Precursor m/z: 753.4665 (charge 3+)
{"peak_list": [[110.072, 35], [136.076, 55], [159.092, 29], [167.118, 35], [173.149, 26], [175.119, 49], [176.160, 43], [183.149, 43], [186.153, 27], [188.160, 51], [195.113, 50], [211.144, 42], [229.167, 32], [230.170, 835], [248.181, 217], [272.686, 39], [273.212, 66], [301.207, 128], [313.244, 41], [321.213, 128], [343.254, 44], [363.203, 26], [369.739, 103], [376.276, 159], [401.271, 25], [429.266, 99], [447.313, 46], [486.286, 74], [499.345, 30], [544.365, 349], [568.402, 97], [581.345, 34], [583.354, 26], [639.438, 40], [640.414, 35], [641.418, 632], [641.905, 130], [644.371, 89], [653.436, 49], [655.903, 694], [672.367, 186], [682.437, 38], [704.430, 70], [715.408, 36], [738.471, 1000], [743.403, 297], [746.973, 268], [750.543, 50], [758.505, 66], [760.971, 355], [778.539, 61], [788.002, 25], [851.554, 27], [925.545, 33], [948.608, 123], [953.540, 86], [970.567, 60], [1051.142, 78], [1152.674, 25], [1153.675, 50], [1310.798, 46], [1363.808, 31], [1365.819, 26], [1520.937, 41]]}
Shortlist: {"(+229.16)-AQGWAPLK(+229.16)PLPPPAK(+229.16)": "near certain"}
PTMs: a TMT 6/10/11-plex tag on the N-terminus, a TMT 6/10/11-plex tag on K8 and a TMT 6/10/11-plex tag on K15
Calculated monoisotopic mass: 2257.3919 Da
Share of listed intensity explained: 81%
Backbone bonds with an ion: 13 of 14
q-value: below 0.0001
Protein match: Copine-1 (CPNE1, A0A9L0T4L5)
Species: Equus caballus
Explained peaks:
159.092,imm. W
167.118,int(PP-CO)
183.149,int(PL-CO)
195.113,int(PP)
211.144,int(PL)
230.170,intact tag
272.686,y3²⁺
273.212,a1
301.207,b1
321.213,y4²⁺
363.203,int(PPPA)
369.739,y5²⁺
376.276,y1
401.271,a2
429.266,b2
447.313,y2
486.286,b3
544.365,y3
568.402,int(PLK(+229.16))
639.438,int(APLK(+229.16))
641.418,y4
644.371,a4
653.436,y8²⁺
655.903,b8²⁺
672.367,b4
704.430,b9²⁺
715.408,a5
738.471,y5
743.403,b5
758.505,y10²⁺
760.971,b10²⁺
778.539,int(PLK(+229.16)PL)
851.554,y6
925.545,a7
948.608,y7
953.540,b7
1310.798,b8
1520.937,b10

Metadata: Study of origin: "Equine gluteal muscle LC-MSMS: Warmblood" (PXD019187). Biological source: Equus caballus. The sample: strain: Warmblood; material: gluteus medius muscle; mixed groups: myofibrillar myopathy and control horses in one TMT10 set; extract: RIPA buffer protein extract, tryptic peptides. The proteins were cleaved with trypsin. The spectra were recorded on Q Exactive HF.